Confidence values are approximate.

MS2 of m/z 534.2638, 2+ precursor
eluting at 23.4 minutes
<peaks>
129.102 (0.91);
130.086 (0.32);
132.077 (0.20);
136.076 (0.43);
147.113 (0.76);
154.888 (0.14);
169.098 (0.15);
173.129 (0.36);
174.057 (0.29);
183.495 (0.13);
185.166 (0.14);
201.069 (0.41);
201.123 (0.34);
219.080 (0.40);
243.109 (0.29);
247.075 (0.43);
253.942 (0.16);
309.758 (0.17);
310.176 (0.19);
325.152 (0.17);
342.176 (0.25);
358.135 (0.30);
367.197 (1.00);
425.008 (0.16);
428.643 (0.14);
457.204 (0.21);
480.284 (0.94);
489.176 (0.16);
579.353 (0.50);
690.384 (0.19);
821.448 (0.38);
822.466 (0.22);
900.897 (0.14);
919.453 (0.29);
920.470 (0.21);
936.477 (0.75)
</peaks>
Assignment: MDNQVLGYK
Chance of being right: 0.99
Next best: none in contention
Mods: none | Calculated monoisotopic mass: 1066.5117 Da | Matched intensity: 71%
Peak identities:
<peaks>
129.102 (0.91) (y1-H2O);
130.086 (0.32) (y1-NH3);
132.077 (0.20) (none);
136.076 (0.43) (imm. Y);
147.113 (0.76) (y1);
154.888 (0.14) (none);
169.098 (0.15) (none);
173.129 (0.36) (none);
174.057 (0.29) (none);
183.495 (0.13) (none);
185.166 (0.14) (none);
201.069 (0.41) (none);
201.123 (0.34) (none);
219.080 (0.40) (a2);
243.109 (0.29) (int. NQ);
247.075 (0.43) (b2);
253.942 (0.16) (none);
309.758 (0.17) (none);
310.176 (0.19) (y2);
325.152 (0.17) (none);
342.176 (0.25) (int. NQV);
358.135 (0.30) (int. DNQ);
367.197 (1.00) (y3);
425.008 (0.16) (none);
428.643 (0.14) (none);
457.204 (0.21) (int. DNQV);
480.284 (0.94) (y4);
489.176 (0.16) (b4);
579.353 (0.50) (y5);
690.384 (0.19) (y6-NH3);
821.448 (0.38) (y7);
822.466 (0.22) (none);
900.897 (0.14) (none);
919.453 (0.29) (y8-NH3);
920.470 (0.21) (none);
936.477 (0.75) (y8)
</peaks>

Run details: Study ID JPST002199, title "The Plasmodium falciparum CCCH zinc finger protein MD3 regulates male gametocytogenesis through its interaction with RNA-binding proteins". Protease: trypsin. The spectra were recorded with HCD fragmentation.